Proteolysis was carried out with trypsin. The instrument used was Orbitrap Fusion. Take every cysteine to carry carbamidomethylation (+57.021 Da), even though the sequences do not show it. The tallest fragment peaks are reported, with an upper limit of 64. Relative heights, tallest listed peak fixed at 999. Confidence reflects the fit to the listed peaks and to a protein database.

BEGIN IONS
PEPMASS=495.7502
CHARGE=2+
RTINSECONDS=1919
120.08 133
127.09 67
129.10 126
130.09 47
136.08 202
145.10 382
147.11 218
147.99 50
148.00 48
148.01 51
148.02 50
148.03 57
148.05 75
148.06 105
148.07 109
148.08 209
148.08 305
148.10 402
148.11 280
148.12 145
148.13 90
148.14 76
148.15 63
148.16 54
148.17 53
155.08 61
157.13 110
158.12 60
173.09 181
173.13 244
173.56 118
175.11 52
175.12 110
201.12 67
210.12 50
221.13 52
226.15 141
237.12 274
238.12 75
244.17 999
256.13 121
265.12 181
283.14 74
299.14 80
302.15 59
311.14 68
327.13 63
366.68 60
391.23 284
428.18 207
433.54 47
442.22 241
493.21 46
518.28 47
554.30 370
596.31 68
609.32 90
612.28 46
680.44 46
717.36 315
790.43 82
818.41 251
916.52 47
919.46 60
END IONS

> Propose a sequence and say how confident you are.
ATTYYFPK (prob. 99%)

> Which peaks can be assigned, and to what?
120.08: Imm-F | 129.10: y1-18 | 130.09: y1-17 | 136.08: Imm-Y | 145.10: a2 | 147.11: y1 | 155.08: b2-18 | 173.09: b2 | 226.15: y2-18 | 237.12: int. TY-28 | 244.17: y2 | 256.13: b3-18 | 265.12: int. TY | 283.14: int. YF-28 | 299.14: int. YY-28 | 311.14: int. YF | 327.13: int. YY | 391.23: y3 | 428.18: int. TYY | 554.30: y4 | 717.36: y5 | 818.41: y6 | 919.46: y7

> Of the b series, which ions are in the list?
b2.